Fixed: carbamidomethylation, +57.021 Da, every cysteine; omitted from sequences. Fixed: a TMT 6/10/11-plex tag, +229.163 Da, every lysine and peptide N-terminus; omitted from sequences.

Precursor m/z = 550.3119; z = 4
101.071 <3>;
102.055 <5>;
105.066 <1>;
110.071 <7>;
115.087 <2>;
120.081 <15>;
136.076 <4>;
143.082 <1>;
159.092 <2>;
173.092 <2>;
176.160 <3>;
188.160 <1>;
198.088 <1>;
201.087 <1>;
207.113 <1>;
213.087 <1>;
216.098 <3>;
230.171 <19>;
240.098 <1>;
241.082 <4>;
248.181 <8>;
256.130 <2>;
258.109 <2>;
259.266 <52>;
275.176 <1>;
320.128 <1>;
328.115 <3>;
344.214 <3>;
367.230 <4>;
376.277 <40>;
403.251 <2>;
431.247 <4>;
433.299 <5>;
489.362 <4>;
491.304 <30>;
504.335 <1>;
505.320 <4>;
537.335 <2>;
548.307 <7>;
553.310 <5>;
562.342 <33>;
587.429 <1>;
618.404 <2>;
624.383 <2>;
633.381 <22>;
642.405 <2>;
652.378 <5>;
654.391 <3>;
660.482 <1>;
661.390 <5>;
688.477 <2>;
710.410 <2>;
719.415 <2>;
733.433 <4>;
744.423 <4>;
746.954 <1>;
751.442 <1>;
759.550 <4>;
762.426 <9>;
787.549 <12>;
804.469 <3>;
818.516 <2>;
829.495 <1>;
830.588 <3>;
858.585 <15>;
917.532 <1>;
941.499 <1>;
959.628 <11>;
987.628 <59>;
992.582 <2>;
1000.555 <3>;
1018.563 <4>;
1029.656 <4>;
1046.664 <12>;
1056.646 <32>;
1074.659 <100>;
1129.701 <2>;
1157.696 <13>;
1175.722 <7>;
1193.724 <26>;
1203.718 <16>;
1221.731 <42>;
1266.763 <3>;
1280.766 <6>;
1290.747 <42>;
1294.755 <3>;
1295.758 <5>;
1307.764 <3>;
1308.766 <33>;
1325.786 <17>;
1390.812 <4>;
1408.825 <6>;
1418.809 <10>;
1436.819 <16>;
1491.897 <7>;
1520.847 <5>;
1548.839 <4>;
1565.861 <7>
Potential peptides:
1. KTVAESFSQEAADK	0.99
Modified residues: only the fixed ones
Elemental formula: C88[13C]12H163N20[15N]3O31
Monoisotopic mass: 2197.2199 Da
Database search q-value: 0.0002
Source protein: Triosephosphate isomerase (tpiA, P27876)
Location: 192-205
Protein's organism: Bacillus subtilis
Annotation: 101.071 (imm. Q), 102.055 (imm. E), 115.087 (internal AA-CO), 120.081 (imm. F), 143.082 (internal AA), 173.092 (internal AE-CO), 198.088 (internal SQ-H2O), 201.087 (internal AE), 216.098 (internal SQ), 230.171 (whole tag), 240.098 (internal QE-H2O), 258.109 (internal QE), 376.277 (y1), 491.304 (y2), 562.342 (y3), 587.429 (b1), 633.381 (y4), 660.482 (a2), 688.477 (b2), 759.550 (a3), 762.426 (y5), 787.549 (b3), 830.588 (a4), 858.585 (b4), 959.628 (a5), 987.628 (b5), 1046.664 (a6), 1056.646 (b6-H2O), 1074.659 (b6), 1203.718 (b7-H2O), 1221.731 (b7), 1280.766 (a8), 1290.747 (b8-H2O), 1308.766 (b8), 1408.825 (a9), 1418.809 (b9-H2O), 1436.819 (b9), 1548.839 (b10-NH3), 1565.861 (b10)

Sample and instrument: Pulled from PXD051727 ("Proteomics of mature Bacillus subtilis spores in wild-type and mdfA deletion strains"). The specimen is from Bacillus subtilis PY79. Proteins were subjected to digestion with trypsin. Spectra from Orbitrap Fusion.